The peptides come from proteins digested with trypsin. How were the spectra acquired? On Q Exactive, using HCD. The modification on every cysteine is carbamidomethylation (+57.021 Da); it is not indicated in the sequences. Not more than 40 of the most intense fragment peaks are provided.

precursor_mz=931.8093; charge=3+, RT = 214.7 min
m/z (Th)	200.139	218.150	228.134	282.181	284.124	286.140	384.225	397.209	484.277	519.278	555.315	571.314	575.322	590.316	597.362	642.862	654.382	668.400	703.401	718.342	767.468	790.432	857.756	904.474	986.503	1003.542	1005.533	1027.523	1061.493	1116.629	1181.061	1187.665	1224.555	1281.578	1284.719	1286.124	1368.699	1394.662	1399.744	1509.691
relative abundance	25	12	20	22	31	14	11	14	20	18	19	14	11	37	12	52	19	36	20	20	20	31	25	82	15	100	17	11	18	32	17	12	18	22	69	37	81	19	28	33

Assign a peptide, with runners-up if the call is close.
1. LSGEALM(ox)GTQGYGIDPAIVNSIASDVAK 0.99

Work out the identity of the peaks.
200.139,y2-18
218.150,y2
282.181,int. PAI
284.124,int. DPA
286.140,int. GID
397.209,int. IDPA
519.278,y5
571.314,b6
590.316,y6
642.862,y13^2
703.401,y7
718.342,b7
790.432,y8
904.474,y9
1003.542,y10
1061.493,b11
1116.629,y11
1187.665,y12
1224.555,b12
1281.578,b13
1284.719,y13
1394.662,b14
1399.744,y14
1509.691,b15